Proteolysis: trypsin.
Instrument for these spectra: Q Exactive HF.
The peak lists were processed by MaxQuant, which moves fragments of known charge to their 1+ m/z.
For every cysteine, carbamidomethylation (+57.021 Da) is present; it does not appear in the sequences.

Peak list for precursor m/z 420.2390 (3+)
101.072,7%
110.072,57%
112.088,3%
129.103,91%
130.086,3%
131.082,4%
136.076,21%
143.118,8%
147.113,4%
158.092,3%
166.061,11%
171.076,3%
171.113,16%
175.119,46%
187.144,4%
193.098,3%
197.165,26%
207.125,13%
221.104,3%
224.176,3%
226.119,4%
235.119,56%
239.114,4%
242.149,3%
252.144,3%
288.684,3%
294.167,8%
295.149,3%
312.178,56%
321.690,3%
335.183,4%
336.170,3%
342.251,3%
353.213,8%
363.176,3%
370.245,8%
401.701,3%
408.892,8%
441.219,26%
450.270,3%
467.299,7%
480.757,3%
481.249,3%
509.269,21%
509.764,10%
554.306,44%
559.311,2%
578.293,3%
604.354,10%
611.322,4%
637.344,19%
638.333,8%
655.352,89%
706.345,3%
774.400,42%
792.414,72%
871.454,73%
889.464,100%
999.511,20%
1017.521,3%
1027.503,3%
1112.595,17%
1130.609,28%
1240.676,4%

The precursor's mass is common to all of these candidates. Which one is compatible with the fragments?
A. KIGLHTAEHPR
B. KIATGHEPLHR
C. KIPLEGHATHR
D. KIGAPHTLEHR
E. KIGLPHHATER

The answer is KIGAPHTLEHR, option D.

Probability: 0.99
What each peak is:
- 110.072: immonium H
- 112.088: immonium R-NH3
- 143.118: internal IG-CO
- 158.092: y_1-NH3
- 171.113: internal IG
- 175.119: y_1
- 207.125: internal PH-CO
- 221.104: internal HT-H2O
- 224.176: b_2-H2O
- 226.119: internal GAP
- 235.119: internal PH
- 239.114: internal HT
- 242.149: internal IGA
- 294.167: b_6-NH3++
- 295.149: y_2-NH3
- 312.178: y_2
- 336.170: internal PHT
- 342.251: a_4
- 363.176: internal GAPH
- 370.245: b_4
- 441.219: y_3
- 450.270: b_5-NH3
- 467.299: b_5
- 480.757: y_8++
- 509.269: y_9++
- 554.306: y_4
- 578.293: internal PHTLE
- 604.354: b_6
- 637.344: y_5-H2O
- 638.333: y_5-NH3
- 655.352: y_5
- 774.400: y_6-H2O
- 792.414: y_6
- 871.454: y_7-H2O
- 889.464: y_7
- 999.511: y_9-H2O
- 1017.521: y_9
- 1112.595: y_10-H2O
- 1130.609: y_10